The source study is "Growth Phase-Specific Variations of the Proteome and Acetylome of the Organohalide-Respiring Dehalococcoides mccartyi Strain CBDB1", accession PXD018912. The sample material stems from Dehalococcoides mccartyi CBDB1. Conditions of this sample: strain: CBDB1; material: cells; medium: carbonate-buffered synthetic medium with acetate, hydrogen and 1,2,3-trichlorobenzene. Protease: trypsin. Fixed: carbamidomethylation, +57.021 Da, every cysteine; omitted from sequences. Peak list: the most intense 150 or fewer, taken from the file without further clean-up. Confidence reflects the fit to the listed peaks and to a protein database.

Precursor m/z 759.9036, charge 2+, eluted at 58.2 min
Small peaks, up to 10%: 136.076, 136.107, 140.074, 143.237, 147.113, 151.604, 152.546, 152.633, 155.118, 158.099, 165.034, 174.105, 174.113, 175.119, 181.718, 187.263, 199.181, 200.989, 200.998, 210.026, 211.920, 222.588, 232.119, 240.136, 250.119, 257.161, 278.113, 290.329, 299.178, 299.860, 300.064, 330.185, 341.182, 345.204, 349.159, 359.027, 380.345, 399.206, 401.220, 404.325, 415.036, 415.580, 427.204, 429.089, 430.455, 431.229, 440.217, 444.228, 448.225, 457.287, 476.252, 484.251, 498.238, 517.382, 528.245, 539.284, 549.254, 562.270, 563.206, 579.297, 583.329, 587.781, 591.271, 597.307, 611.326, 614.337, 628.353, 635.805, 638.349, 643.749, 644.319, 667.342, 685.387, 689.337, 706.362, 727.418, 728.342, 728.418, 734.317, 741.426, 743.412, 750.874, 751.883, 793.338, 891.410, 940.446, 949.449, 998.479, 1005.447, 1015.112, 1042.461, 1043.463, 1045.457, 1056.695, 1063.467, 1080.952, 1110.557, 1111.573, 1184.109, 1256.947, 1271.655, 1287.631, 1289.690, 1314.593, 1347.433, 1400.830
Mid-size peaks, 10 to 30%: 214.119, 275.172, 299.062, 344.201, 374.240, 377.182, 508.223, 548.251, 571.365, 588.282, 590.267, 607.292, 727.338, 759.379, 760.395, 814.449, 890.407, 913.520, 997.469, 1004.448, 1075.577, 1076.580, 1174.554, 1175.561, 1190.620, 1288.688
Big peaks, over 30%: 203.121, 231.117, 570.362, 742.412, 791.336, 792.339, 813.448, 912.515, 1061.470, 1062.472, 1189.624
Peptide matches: {"MVVNYVAGDPVVQK": "confident, 99%"}
Mods: none | Calculated mass: 1517.7912 Da | Error: +1.0 ppm | Share of listed intensity explained: 51% | Protein: Ni/Fe hydrogenase large subunit (hupL, A0A916KLL3) | Neutral mass: 1517.793 Da
Assigned peaks:
813.448	y(8)
231.117	b(2)
912.515	y(9)
570.362	y(5)
203.121	a(2)
742.412	y(7)
1189.624	y(11)
1075.577	y(10)
607.292	b(5)
913.520	y(9) isotope
377.182	internal VNY
814.449	y(8) isotope
1288.688	y(12)
1190.620	y(11) isotope
1076.580	y(10) isotope
374.240	y(3)
590.267	b(5)-17
571.365	y(5) isotope
214.119	internal VN
275.172	y(2)
444.228	b(4)
689.337	b(6)-17
1289.690	y(12) isotope
330.185	b(3)
579.297	a(5)
476.252	internal VVNY
685.387	y(6)
278.113	internal NY
232.119	b(2) isotope
250.119	internal NY-28
743.412	y(7) isotope
257.161	y(2)-18
1271.655	y(12)-17
591.271	b(5)-17 isotope
949.449	b(9)
427.204	b(4)-17
706.362	b(6)
147.113	y(1)
136.076	imm. Y
Looks chimeric with: VMIIGNVGGEPEM[Oxidation]R [z=2] - y(1) 175.119, b(3) 344.201, b(4) 457.287, y(4) 548.251, b(6) 628.353, b(7) 727.418, y(6) 734.317, y(7) 791.336, y(8) 890.407, y(9) 1004.448, y(10) 1061.470, y(11) 1174.554, y(12) 1287.631